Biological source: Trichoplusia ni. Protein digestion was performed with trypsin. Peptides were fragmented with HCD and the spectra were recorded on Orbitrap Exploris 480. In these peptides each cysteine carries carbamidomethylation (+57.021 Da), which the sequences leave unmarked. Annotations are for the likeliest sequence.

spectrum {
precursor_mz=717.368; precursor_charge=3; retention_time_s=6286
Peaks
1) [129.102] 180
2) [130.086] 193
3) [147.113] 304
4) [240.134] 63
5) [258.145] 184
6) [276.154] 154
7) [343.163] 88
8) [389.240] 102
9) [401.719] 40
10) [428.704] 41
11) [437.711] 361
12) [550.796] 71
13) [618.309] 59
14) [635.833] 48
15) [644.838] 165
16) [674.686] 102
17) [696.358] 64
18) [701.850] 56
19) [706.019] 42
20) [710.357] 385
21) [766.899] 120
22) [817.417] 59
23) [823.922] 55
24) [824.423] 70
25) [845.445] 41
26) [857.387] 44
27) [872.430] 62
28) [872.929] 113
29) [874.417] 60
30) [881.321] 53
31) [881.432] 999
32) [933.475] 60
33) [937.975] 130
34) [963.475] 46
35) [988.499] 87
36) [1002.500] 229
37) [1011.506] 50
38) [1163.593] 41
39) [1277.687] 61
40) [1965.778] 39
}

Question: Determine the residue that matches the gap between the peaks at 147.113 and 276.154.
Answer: Peak-to-peak difference 129.041; matches glutamate (E), residue mass 129.043.

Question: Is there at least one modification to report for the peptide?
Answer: No reportable modification.

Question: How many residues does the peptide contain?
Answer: Residues: 18.

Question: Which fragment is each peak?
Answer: 129.102: y1-H2O | 130.086: y1-NH3 | 147.113: y1 | 258.145: y2-H2O | 276.154: y2 | 343.163: int IND | 389.240: y3 | 428.704: b7-H2O++ | 437.711: b7++ | 550.796: b9++ | 618.309: y5 | 635.833: b11-H2O++ | 644.838: b11++ | 696.358: y12++ | 710.357: b12++ | 766.899: b13++ | 823.922: b14++ | 824.423: b14++ isotope | 857.387: b7-NH3 | 872.430: b15-H2O++ | 872.929: b15-H2O++ isotope | 874.417: b7 | 881.432: b15++ | 937.975: b16++ | 963.475: y8 | 1002.500: b17++ | 1163.593: y10

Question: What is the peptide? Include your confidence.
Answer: ERGPRYDLLSTMINDLEK
Match probability: 0.99

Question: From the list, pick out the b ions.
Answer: b7, b9, b11, b12, b13, b14, b15, b16 and b17.

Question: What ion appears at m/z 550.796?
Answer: mz=550.796; ion=b9++; description=the first 9 residues (ERGPRYDLL), charge 2+